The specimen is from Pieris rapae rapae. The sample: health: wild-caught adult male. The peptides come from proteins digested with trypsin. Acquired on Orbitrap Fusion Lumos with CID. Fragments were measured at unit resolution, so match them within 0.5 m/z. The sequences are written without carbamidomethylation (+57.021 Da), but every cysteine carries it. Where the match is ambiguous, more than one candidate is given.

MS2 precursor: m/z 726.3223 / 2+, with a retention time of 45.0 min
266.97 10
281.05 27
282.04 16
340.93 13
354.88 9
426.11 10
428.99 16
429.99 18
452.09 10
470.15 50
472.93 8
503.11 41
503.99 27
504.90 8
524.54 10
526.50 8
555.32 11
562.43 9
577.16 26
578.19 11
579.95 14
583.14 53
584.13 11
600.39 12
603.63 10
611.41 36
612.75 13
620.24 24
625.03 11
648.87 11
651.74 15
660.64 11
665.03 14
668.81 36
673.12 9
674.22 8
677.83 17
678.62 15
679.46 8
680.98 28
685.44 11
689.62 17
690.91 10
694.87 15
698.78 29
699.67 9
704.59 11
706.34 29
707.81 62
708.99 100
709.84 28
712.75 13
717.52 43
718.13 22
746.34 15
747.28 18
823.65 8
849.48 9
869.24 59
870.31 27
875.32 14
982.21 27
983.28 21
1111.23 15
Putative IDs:
#1 DPQELYENSNSR | 0.99
Modified residues: none
Calculated monoisotopic mass: 1450.6325 Da
Mass error: -1.7 ppm
Explained intensity: 36%
Cleavages seen: 7 of 11
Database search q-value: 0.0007
Protein match: Uncharacterized protein (A0A220K8I5)
Order taken from the database: N8-R12
Labelled peaks: 340.93 b(3), 452.09 b(4)-H2O, 470.15 b(4), 577.16 y(5), 578.19 y(5) iso1, 583.14 b(5), 584.13 b(5) iso1, 620.24 y(10)²⁺, 668.81 y(11)²⁺, 706.34 y(6), 717.52 p-H2O²⁺, 746.34 b(6), 869.24 y(7), 870.31 y(7) iso1, 875.32 b(7), 982.21 y(8), 983.28 y(8) iso1